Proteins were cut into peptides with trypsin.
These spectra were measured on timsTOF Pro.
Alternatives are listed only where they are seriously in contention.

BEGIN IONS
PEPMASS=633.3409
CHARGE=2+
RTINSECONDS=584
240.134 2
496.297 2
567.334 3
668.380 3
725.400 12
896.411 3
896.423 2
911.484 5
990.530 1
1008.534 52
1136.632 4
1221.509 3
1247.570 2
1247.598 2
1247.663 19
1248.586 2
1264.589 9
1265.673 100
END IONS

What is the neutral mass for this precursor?
From (m/z − 1.00728) × 2 we get 1264.667 Da.

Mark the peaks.
| m/z | ion |
|---|---|
| 240.134 | b2-H2O |
| 496.297 | y4 |
| 567.334 | y5 |
| 668.380 | y6 |
| 725.400 | y7 |
| 911.484 | y8 |
| 990.530 | y9-H2O |
| 1008.534 | y9 |
| 1136.632 | y10 |
| 1265.673 | parent |

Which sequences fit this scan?
1) EKPWGTAHALR, probability 99%

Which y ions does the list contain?
y4, y5, y6, y7, y8, y9 and y10.

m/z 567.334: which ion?
m/z 567.334 corresponds to y5, i.e. the last 5 residues (AHALR), charge 1+.

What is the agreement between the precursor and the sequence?
Computed m/z 633.3411, giving -0.3 ppm error.

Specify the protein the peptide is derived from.
Nucleotidyl transferase domain-containing protein (Amuc_0031, B2UL89), residues 84 to 94.